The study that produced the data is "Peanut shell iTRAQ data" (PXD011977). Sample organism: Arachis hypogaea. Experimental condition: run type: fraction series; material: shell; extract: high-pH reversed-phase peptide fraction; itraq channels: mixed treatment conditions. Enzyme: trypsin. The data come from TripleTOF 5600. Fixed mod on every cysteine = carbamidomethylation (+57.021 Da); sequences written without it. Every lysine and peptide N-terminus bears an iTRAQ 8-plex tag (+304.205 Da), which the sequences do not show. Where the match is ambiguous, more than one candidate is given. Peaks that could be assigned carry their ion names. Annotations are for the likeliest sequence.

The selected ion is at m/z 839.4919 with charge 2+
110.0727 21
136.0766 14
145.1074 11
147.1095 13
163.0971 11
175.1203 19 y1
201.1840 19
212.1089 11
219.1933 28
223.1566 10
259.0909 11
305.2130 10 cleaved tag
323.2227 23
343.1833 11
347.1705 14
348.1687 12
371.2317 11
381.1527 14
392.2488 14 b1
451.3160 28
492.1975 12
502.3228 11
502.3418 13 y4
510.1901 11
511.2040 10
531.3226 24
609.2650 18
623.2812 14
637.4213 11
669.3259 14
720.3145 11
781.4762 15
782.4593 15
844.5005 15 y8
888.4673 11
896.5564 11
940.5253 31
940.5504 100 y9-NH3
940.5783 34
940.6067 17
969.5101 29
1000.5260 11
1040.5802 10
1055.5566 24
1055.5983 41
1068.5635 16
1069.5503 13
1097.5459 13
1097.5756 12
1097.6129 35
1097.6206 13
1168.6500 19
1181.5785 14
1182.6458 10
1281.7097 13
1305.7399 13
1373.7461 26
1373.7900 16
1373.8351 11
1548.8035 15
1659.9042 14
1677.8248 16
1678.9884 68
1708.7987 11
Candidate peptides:
1) SISEIGGIDTILR - 0.90
Calculated monoisotopic mass: 1676.9616 Da | Mass error: +4.6 ppm | Backbone bonds with an ion: 4 of 12 | Organism: Arachis hypogaea | Precursor neutral mass: 1676.969 Da